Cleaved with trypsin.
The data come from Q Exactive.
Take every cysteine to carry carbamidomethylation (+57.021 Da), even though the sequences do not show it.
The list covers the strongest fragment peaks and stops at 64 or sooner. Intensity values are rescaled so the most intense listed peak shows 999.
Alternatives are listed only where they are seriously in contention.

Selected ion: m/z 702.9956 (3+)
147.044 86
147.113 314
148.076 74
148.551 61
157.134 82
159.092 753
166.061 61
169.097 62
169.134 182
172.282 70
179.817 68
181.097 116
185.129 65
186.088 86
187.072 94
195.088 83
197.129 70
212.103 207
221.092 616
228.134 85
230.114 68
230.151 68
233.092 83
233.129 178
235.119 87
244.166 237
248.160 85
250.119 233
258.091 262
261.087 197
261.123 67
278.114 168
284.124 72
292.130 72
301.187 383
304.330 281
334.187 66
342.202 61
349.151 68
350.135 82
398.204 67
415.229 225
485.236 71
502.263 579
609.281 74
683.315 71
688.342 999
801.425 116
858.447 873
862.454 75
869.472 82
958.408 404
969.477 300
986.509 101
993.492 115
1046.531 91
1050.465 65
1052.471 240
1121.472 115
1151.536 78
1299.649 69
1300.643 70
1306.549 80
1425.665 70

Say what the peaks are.
| m/z | ion |
|---|---|
| 147.11 | y1 |
| 159.09 | Imm-W |
| 169.13 | int. PV-CO |
| 186.09 | int. QG |
| 187.07 | int. GE |
| 195.09 | int. HG |
| 197.13 | int. PV |
| 221.09 | b2 |
| 244.17 | y2 |
| 284.12 | int. GEP |
| 292.13 | int. YQ |
| 301.19 | y3 |
| 334.19 | int. PVH |
| 349.15 | int. YQG |
| 350.14 | b3 |
| 398.20 | y4-NH3 |
| 415.23 | y4 |
| 485.24 | y5-NH3 |
| 502.26 | y5 |
| 609.28 | int. PVHGSM |
| 683.32 | b6 |
| 688.34 | y6 |
| 801.43 | y7 |
| 858.45 | y8 |
| 958.41 | b9 |
| 969.48 | y9-NH3 |
| 986.51 | y9 |
| 1121.47 | b10 |
| 1306.55 | b12 |

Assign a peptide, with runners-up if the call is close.
YGEPVHGSMYQGLWSNGPK (99%)

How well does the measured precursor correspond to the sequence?
+1.0 ppm, based on a calculated m/z of 702.9949.

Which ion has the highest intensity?
m/z 688.342 is identified as y6, representing the last 6 residues (WSNGPK), charge 1+.

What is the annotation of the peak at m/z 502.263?
It is y5 at m/z 502.263: the last 5 residues (SNGPK), charge 1+.

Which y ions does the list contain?
y1, y2, y3, y4, y5, y6, y7, y8 and y9.